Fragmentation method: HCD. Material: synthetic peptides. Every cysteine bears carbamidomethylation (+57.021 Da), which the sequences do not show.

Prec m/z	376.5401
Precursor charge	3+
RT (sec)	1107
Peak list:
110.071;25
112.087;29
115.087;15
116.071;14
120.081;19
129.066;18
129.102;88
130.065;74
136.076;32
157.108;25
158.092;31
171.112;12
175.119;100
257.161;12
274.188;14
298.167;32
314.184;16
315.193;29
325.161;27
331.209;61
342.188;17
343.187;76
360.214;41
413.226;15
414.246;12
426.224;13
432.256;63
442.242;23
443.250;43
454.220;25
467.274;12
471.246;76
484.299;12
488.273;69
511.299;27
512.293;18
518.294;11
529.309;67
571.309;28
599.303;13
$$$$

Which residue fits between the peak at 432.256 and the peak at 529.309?
The distance between the peaks is 97.053, which fits the residue mass of proline (P), 97.053.

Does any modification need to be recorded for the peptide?
No.

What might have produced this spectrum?
RWQQPTGVR
How sure: almost certain, 99%

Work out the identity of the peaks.
175.119 [y1], 274.188 [y2], 331.209 [y3], 432.256 [y4], 529.309 [y5], 343.187 [b2], 471.246 [b3], 599.303 [b4], 157.108 [y1-H2O], 158.092 [y1-NH3], 257.161 [y2-NH3], 314.184 [y3-NH3], 414.246 [y4-H2O], 511.299 [y5-H2O], 454.220 [b3-NH3], 315.193 [a2], 443.250 [a3], 571.309 [a4], 112.087 [Imm-R-NH3]

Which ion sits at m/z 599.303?
The annotation at m/z 599.303 is b4, which stands for the first 4 residues (RWQQ), charge 1+.

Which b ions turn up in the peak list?
b2, b3 and b4.

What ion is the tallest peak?
The peak at m/z 175.119 is y1: the last residue (R), charge 1+.

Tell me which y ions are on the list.
y1, y2, y3, y4 and y5.